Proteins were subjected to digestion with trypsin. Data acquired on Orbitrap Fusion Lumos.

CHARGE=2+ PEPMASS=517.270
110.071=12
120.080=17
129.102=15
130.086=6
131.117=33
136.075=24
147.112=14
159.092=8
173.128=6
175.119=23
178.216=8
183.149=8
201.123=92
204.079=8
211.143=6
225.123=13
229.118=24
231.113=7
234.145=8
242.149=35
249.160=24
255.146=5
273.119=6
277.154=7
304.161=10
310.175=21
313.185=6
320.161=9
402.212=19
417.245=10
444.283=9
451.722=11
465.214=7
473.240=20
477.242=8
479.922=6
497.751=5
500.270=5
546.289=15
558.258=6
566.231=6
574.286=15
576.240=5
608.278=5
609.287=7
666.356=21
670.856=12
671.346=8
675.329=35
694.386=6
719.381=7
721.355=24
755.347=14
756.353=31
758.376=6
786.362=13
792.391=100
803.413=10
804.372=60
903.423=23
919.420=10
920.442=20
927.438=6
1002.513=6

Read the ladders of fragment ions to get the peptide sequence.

Neutral mass 1032.525 Da (precursor m/z 517.270, 2+).

The y series is read from the C-terminus and starts from water plus a proton (19.018):
y1 147.112: +128.094 = K
y2 310.175: +163.063 = Y
y3 473.240: +163.065 = Y
y4 574.286: +101.046 = T
y5 721.355: +147.069 = F
y6 792.391: +71.036 = A
y7 920.442: +128.051 = Q
Remainder from the last y ion to MH+: 113.09 = L/I

With a proton (1.007) as the starting point, the b ladder from the N-terminus reads:
b2 242.149: +241.142 = perhaps L/I + Q (order unknown)
b3 313.185: +71.036 = A

This spectrum was matched to LQAFTYYK, which has a computed mass of 1032.528 Da. The mass differences alone cannot distinguish L from I.

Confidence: 99%
Peak identities: {"immonium F": 120.08, "y1-H2O": 129.10, "y1-NH3": 130.09, "immonium Y": 136.08, "y1": 147.11, "b2-NH3": 225.12, "b2": 242.15, "y2": 310.18, "b3": 313.19, "internal-AFT": 320.16, "y7-H2O++": 451.72, "y3": 473.24, "y4": 574.29, "y5": 721.36, "y6": 792.39, "y7-NH3": 903.42, "y7": 920.44}